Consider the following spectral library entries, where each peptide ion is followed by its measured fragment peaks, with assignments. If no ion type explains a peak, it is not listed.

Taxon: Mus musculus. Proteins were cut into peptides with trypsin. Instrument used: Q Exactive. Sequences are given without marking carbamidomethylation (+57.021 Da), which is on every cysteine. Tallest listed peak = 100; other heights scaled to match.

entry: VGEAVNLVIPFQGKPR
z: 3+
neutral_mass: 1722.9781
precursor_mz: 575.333
data:
  157.097: 5  # b2
  175.119: 3  # y1
  185.165: 6  # internal LV-CO
  187.071: 5  # internal GE
  200.139: 6  # internal NL-CO
  201.087: 4  # internal EA
  213.160: 3  # internal LV
  228.134: 4  # internal NL
  258.108: 13  # internal GEA
  285.155: 4  # internal AVN
  286.140: 5  # b3
  327.203: 16  # internal VNL
  357.176: 4  # b4
  398.241: 4  # internal AVNL
  415.237: 19  # y7++
  456.243: 4  # b5
  457.288: 4  # y4
  558.303: 7  # internal PFQGK
  585.348: 7  # y5
  732.414: 15  # y6
  829.467: 100  # y7
  942.551: 30  # y8
  1041.619: 15  # y9
Conf.: firm